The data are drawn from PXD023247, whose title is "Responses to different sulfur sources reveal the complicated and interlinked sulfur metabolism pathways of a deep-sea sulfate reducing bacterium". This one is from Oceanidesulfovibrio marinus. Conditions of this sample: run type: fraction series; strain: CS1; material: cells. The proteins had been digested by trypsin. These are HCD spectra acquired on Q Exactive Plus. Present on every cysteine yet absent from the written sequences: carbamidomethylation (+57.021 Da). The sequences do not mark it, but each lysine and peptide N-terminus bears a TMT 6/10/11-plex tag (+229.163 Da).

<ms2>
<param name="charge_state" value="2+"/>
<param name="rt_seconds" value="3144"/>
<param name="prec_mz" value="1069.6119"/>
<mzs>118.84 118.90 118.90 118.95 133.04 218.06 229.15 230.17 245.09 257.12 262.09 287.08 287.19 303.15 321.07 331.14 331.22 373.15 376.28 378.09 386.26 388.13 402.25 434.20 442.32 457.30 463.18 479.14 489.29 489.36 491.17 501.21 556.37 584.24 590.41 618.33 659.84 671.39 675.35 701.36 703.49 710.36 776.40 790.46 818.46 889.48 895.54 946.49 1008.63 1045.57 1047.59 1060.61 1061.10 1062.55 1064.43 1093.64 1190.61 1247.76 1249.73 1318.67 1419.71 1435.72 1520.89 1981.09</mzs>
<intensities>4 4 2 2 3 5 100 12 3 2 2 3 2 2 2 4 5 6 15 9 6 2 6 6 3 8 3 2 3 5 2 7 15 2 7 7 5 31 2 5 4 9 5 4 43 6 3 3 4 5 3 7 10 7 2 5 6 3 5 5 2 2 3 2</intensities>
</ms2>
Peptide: TASEGTLGVFNELTLK
Conf.: near certain
Close rivals: n/a
Elemental formula: C90[13C]8H162N20[15N]2O30
Monoisotopic mass: 2137.2036 Da
Matched intensity: 25%
Bonds covered: 12 of 15
Protein's organism: Oceanidesulfovibrio marinus
Order not shown by the fragments: G8-V9, F10-E12
Marked peaks: y1 376.28, tag ion 230.17, precursor-NH3(2+) 1061.10, b4 618.33, y3 590.41, precursor-H2O(2+) 1060.61, b2 402.25, b7 889.48, b6 776.40, y2 489.36, b9 1045.57, y7 1093.64, b1 331.22, y9 1249.73, y4 703.49, b3 489.29, y12 1520.89, b5 675.35, b12 1435.72